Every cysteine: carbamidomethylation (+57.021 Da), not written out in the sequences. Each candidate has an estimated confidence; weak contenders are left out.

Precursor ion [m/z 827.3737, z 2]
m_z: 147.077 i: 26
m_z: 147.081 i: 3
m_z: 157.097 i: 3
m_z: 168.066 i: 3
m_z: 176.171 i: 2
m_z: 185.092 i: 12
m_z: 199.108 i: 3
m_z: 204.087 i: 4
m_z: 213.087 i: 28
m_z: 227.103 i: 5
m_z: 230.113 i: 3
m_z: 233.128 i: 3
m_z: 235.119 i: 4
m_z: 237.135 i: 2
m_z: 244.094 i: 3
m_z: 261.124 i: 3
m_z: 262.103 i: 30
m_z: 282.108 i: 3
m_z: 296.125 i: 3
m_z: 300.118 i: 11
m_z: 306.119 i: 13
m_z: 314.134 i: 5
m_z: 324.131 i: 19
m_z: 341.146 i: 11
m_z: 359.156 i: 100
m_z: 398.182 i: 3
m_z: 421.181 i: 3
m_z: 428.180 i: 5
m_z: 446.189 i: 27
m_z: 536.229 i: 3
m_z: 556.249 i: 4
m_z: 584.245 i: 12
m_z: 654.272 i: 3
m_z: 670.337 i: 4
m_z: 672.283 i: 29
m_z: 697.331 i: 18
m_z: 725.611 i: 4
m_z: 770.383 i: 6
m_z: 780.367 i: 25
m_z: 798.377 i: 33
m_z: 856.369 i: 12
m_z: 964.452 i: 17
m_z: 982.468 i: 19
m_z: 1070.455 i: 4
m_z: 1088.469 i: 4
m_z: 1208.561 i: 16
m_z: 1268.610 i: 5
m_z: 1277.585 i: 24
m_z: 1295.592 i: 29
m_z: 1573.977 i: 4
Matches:
#1 GEHPYLTPSPESPDQ | 99%
Modifications: none
Molecular formula: C72H104N18O27
Theoretical neutral mass: 1652.7318 Da
Precursor error: +0.6 ppm
Explained intensity: 93%
Protein: Neurogenic locus notch homolog protein 2 (Notch2, O35516)
Precursor neutral mass: 1652.733 Da
Residues whose order the peaks leave open: G1-H3, P8-S9, P10-E11
Peak annotations: 147.077 [y1], 157.097 [internal-PS-CO], 185.092 [internal-PS], 199.108 [internal-TP], 213.087 [internal-PD], 227.103 [internal-PE], 233.128 [internal-PY-CO], 235.119 [internal-HP], 244.094 [y2-H2O], 261.124 [internal-PY], 262.103 [y2], 282.108 [internal-SPD-H2O], 296.125 [internal-SPE-H2O], 300.118 [internal-SPD], 306.119 [b3-H2O], 314.134 [internal-SPE], 324.131 [b3], 341.146 [y3-H2O], 359.156 [y3], 398.182 [internal-HPY], 421.181 [b4], 428.180 [y4-H2O], 446.189 [y4], 556.249 [a5], 584.245 [b5], 654.272 [y6-H2O], 672.283 [y6], 697.331 [b6], 770.383 [a7], 780.367 [b7-H2O], 798.377 [b7], 856.369 [y8], 964.452 [b9-H2O], 982.468 [b9], 1208.561 [b11], 1277.585 [b12-H2O], 1295.592 [b12]

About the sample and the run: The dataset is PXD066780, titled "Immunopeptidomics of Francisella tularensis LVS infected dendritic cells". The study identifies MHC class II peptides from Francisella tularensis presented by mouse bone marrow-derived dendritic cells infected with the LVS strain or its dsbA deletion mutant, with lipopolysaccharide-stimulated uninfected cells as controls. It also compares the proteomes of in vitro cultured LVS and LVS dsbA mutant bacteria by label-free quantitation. A protease was not used on the sample before the peptides were measured. MS instrument: Q Exactive.